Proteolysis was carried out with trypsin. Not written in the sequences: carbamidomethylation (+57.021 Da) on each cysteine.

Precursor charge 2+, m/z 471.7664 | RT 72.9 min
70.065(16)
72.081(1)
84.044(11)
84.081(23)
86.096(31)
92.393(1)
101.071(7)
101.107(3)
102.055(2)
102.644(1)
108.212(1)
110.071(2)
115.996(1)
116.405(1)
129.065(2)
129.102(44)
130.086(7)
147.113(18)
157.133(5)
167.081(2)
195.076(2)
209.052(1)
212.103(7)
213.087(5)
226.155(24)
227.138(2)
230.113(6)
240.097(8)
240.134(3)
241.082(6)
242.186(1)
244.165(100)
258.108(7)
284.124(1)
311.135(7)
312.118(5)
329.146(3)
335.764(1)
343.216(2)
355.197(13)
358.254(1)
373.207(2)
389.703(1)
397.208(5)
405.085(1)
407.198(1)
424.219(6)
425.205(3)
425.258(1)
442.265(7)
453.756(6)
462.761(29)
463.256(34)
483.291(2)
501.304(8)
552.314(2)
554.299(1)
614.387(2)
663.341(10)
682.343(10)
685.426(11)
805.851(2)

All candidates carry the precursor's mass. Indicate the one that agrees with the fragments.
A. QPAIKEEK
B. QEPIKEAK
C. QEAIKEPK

Answer: C
b and y ion matches: 1 for A, 4 for B and 9 for C.

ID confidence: very strong
Identified fragments: 70.07 [Imm-P], 84.04 [Imm-E-H2O], 84.08 [Imm-K-NH3], 86.10 [Imm-L/I], 101.07 [a1], 101.11 [Imm-K], 102.06 [Imm-E], 129.10 [y1-H2O], 130.09 [y1-NH3], 147.11 [y1], 226.16 [y2-H2O], 227.14 [y2-NH3], 230.11 [a2], 240.10 [b2-H2O], 241.08 [b2-NH3], 242.19 [internal-IK], 244.17 [y2], 258.11 [b2], 311.14 [b3-H2O], 312.12 [b3-NH3], 329.15 [b3], 343.22 [y6²⁺], 355.20 [y3-H2O], 373.21 [y3], 424.22 [b4-H2O], 425.21 [b4-NH3], 442.27 [internal-EAIK], 462.76 [p-H2O²⁺], 463.26 [p-NH3²⁺], 483.29 [y4-H2O], 501.30 [y4], 552.31 [b5-H2O], 614.39 [y5], 682.34 [b6-NH3], 685.43 [y6]